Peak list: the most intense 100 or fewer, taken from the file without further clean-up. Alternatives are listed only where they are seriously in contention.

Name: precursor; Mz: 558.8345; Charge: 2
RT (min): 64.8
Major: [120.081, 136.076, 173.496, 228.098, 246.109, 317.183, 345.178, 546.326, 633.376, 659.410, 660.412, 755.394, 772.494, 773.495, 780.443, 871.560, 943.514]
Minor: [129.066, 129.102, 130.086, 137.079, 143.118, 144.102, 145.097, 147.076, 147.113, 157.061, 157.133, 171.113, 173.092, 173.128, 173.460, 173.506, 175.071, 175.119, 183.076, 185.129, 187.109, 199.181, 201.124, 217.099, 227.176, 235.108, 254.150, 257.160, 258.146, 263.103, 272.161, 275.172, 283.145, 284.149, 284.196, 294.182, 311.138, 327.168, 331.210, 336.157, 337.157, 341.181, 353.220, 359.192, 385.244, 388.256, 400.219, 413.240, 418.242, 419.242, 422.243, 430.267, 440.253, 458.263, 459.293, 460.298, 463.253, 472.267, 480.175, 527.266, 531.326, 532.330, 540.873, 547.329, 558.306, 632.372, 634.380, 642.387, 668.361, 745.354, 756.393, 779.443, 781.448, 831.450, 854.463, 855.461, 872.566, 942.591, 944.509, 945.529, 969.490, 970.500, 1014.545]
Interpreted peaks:
y7	772.494
y6	659.410
b3-18	228.098
y5	546.326
y7 iso1	773.495
b4	345.178
y8	871.560
a4	317.183
b3	246.109
y6 iso1	660.412
y9	942.591
y4	459.293
y1	147.113
b2-18	157.061
internal AV-28	143.118
y8 iso1	872.566
y5 iso1	547.329
y2	275.172
b5	458.263
y1-18	129.102
b2	175.071
y3	388.256
b5-18	440.253
y2-17	258.146
y1-17	130.086
b4-18	327.168
internal AV	171.113
a2	147.076
internal LL-28	199.181
internal LLSA	385.244
a5	430.267
internal AL-28	157.133
internal AVL	284.196
internal LS	201.124
internal LSA	272.161
y6-17	642.387
internal LS-28	173.128
internal LSA-18	254.150
y2-18	257.160
internal SALQ	400.219
internal AL	185.129
y4 iso1	460.298
internal LL	227.176
Candidates, best first:
1. SSAVLLSALQK: confident
PTMs: none
Chemical formula: C49H89N13O16
Monoisotopic mass: 1115.6550 Da
Precursor error: -0.5 ppm
Backbone bonds with an ion: 9 of 10
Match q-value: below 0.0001
Measured neutral mass: 1115.654 Da
Residues the ladder does not order: none
Likely co-fragmented peptide: FDVSSTSVFK/2 at m/z 558.78, with b2 263.103, y2 294.182, y6 668.361, y7 755.394, y8 854.463, y9 969.490

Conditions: The sample analysed here came from Sus scrofa. Recorded for this sample: material: vocal fold; treatment: decellularized. Cleavage enzyme: trypsin. Which instrument? Orbitrap Fusion.